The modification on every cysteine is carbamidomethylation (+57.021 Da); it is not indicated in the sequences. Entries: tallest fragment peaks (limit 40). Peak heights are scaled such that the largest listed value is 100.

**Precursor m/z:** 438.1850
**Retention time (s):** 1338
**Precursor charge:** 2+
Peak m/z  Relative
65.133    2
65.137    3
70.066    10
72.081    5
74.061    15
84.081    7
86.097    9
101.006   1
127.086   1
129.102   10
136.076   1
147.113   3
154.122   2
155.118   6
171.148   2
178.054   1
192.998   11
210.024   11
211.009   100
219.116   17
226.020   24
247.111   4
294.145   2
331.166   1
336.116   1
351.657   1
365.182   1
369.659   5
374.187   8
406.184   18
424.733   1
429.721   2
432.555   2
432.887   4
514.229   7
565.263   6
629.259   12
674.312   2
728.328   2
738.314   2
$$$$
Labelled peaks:
* 406.184 = prec-CH4SO++
* 219.116 = a2+
* 629.259 = y5+
* 129.102 = y1-H2O+
* 514.229 = y4+
* 84.081 = Imm-K-NH3
* 565.263 = y5-CH4SO+
* 72.081 = Imm-V
* 247.111 = b2+
* 147.113 = y1+
* 294.145 = y2+
* 728.328 = y6+
* 136.076 = Imm-Y
Putative peptide: M[Oxidation]VDGYM[Oxidation]K
Estimated confidence: confident
Modifications: oxidation on M1 and oxidation on M6 | Elemental formula: C36H58N8O13S2 | Calculated monoisotopic mass: 874.3565 Da | Precursor mass error: -1.2 ppm | Matched intensity: 29% | Backbone bonds with an ion: 5 of 6 | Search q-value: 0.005 | Protein: Histone-lysine N-methyltransferase Smyd1 (Smyd1, P97443) | Taxon: Mus musculus | Order not shown by the fragments: G4-Y5

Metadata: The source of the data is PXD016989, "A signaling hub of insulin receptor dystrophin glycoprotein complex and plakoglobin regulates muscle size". The sample analysed here came from Mus musculus. The study asks how plakoglobin, the dystrophin glycoprotein complex and the insulin receptor form a signaling assembly that controls mouse skeletal muscle size. Plakoglobin-containing protein complexes from mouse muscle were purified by chromatography (gel filtration, anion exchange or 6His-plakoglobin pull-down), separated by SDS-PAGE and identified by mass spectrometry. Experimental condition: extract: anion exchange (Resource Q) protein complex fraction, SDS-PAGE lane in-gel digest. Proteins were cut into peptides with trypsin. Tandem mass spectra were obtained on Q Exactive by means of HCD fragmentation.